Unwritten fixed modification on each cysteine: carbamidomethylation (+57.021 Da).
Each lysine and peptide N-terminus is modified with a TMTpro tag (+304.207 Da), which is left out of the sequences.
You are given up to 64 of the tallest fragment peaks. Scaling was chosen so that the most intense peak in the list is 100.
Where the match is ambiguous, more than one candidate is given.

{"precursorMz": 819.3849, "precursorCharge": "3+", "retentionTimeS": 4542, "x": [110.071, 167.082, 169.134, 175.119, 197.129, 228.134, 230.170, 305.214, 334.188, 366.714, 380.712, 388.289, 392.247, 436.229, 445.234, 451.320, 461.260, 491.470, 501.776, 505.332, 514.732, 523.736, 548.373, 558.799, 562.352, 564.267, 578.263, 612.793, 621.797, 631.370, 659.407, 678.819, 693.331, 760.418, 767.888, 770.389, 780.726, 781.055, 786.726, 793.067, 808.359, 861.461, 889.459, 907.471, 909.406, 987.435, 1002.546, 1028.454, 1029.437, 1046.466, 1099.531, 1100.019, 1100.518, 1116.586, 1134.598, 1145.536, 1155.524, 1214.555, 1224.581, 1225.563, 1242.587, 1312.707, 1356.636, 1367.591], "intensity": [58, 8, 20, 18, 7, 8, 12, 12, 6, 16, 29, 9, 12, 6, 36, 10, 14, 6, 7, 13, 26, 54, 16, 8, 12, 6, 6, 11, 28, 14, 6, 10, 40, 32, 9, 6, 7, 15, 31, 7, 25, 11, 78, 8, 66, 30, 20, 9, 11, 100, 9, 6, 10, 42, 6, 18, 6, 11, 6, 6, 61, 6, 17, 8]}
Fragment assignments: 110.07 = H immonium; 169.13 = PV-CO internal; 175.12 = y1; 197.13 = PV internal; 228.13 = IN internal; 305.21 = whole tag; 334.19 = PVH internal; 392.25 = b1; 505.33 = b2; 514.73 = y8-H2O++; 523.74 = y8++; 562.35 = b3; 564.27 = y9-H2O++; 612.79 = y10-H2O++; 621.80 = y10++; 631.37 = b4-H3PO4; 678.82 = y11++; 693.33 = y5; 760.42 = b5-H3PO4; 786.73 = precursor-H3PO4+++; 808.36 = y6; 889.46 = b6-H3PO4; 909.41 = y7; 987.44 = b6; 1002.55 = b7-H3PO4; 1028.45 = y8-H2O; 1029.44 = y8-NH3; 1046.47 = y8; 1100.52 = b7; 1116.59 = b8-H3PO4; 1145.54 = y9; 1214.56 = b8; 1224.58 = y10-H2O; 1225.56 = y10-NH3; 1242.59 = y10; 1312.71 = b10-H3PO4; 1356.64 = y11
Candidate sequences: {"SLGS[Phospho]EEINPVHTDNFQER": "secure"}
Mods: phosphorylation on S4
Organism: Mus musculus
Neutral mass: 2455.133 Da
Residues whose order the peaks leave open: S4-E6, N14-E17

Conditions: The sample originates from Mus musculus. Sample details: material: whole brain; time: postnatal day 21; extract: phosphopeptide immunoaffinity enrichment. Digestion was done with trypsin. Note that the data were acquired on Orbitrap Fusion with HCD fragmentation.